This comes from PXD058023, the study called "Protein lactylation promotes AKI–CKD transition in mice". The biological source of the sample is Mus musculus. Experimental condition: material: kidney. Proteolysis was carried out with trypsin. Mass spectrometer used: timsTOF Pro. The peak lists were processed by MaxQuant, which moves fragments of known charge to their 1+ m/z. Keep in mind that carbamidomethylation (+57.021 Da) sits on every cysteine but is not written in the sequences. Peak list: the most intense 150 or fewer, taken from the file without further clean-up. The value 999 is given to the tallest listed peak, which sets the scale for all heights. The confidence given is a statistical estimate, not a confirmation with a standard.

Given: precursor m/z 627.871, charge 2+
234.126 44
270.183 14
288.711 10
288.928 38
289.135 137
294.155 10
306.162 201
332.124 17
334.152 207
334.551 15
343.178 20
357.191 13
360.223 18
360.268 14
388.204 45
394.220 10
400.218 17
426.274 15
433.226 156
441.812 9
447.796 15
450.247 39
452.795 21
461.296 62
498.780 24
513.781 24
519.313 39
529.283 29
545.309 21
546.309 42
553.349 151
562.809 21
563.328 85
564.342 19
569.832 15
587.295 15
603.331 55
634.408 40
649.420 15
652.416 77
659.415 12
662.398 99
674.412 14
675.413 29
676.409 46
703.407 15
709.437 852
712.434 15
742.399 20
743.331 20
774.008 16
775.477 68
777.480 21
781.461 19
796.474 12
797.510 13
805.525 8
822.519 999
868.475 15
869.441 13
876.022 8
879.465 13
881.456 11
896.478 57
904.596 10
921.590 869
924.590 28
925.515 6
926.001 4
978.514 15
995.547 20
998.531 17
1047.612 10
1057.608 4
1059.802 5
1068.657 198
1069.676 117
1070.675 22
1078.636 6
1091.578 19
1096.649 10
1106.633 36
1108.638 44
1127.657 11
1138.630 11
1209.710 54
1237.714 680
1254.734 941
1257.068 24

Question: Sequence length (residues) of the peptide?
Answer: A total of 11 residues.

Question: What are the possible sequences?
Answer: WFVLGVGHVIK [0.99]

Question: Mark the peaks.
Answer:
mz,ion
270.18,VLG internal
294.16,VGH internal
306.16,a2
334.15,b2
433.23,b3
461.30,y9 2+
546.31,b4
553.35,y5
603.33,b5
652.42,y6
709.44,y7
822.52,y8
896.48,b8
921.59,y9
995.55,b9
1068.66,y10
1108.64,b10
1254.73,precursor

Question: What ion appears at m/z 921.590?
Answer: That peak, m/z 921.590, is y9: the last 9 residues (VLGVGHVIK), charge 1+.